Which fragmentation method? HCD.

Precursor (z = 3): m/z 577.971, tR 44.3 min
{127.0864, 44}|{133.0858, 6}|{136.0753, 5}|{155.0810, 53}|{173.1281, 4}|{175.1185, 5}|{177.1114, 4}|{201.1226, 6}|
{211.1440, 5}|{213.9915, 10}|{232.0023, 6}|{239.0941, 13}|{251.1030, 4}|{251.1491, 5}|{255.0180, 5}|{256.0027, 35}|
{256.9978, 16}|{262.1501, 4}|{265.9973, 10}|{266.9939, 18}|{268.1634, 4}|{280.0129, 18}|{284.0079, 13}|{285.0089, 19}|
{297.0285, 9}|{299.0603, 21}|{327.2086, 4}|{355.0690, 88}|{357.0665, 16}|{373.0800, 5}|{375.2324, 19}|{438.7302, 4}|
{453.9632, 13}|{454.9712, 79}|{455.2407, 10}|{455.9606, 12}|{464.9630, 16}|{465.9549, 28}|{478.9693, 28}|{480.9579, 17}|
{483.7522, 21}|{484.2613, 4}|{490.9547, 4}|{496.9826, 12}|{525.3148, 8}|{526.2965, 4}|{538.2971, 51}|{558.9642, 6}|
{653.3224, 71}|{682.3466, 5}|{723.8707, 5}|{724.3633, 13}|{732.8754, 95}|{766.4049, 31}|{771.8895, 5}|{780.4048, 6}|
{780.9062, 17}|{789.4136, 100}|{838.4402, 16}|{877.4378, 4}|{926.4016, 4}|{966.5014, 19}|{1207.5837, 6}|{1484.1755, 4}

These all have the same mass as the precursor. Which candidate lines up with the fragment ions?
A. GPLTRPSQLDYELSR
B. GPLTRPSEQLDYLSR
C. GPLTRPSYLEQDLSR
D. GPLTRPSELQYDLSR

GPLTRPSEQLDYLSR, listed as B. A count of matched b and y ions gives 10 for A, 16 for B, 10 for C and 12 for D.

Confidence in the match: near certain, 99%
Interpreted peaks: 127.0864 = a2 | 136.0753 = imm Y | 155.0810 = b2 | 173.1281 = int(LS-CO) | 175.1185 = y1 | 201.1226 = int(LS) | 211.1440 = int(PL) | 262.1501 = y2 | 268.1634 = b3 | 375.2324 = y3 | 438.7302 = y7-H2O++ | 483.7522 = b9++ | 525.3148 = b5 | 538.2971 = y4 | 558.9642 = y14+++ | 653.3224 = y5 | 682.3466 = y11++ | 723.8707 = y12-H2O++ | 724.3633 = y12-NH3++ | 732.8754 = y12++ | 766.4049 = y6 | 780.4048 = y13-H2O++ | 780.9062 = y13-NH3++ | 789.4136 = y13++ | 838.4402 = b8 | 877.4378 = y7-NH3 | 966.5014 = b9 | 1207.5837 = y10